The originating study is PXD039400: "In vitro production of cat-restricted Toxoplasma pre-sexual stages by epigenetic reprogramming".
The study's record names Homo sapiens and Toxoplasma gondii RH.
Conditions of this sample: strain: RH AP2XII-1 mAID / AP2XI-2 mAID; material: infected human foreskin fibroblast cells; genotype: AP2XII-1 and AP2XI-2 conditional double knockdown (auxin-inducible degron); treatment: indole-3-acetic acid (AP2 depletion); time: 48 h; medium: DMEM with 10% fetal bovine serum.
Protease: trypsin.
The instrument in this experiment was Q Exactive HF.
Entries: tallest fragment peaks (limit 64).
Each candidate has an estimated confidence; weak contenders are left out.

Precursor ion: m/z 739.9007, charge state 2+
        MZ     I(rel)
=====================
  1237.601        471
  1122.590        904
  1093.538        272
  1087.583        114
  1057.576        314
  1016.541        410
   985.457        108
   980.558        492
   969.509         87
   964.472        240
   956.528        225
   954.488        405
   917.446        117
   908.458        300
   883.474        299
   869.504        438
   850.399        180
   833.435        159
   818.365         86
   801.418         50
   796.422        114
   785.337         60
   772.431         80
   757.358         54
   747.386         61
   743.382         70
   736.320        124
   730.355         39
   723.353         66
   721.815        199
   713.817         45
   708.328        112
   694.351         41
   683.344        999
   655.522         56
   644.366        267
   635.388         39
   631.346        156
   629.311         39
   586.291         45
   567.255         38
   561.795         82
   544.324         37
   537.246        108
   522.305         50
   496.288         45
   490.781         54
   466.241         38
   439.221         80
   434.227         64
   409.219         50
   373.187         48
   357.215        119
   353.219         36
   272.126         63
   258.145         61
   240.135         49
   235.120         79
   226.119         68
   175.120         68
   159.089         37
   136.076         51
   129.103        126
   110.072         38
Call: IKDPAASLPFYEK
Assignment confidence: 99%
Modifications: none; Mass error: +3.5 ppm; From protein: Lactoylglutathione lyase (BN1205_003380, B6KH64); Precursor neutral mass: 1477.787 Da
Annotation:
mz,ion
439.22,y3
586.29,y4
683.34,y5
796.42,y6
883.47,y7
954.49,y8
1122.59,y10
561.80,y10++
1237.60,y11
357.22,b3
129.10,y1-H2O
258.15,y2-H2O
240.14,internal-PAA
136.08,Imm-Y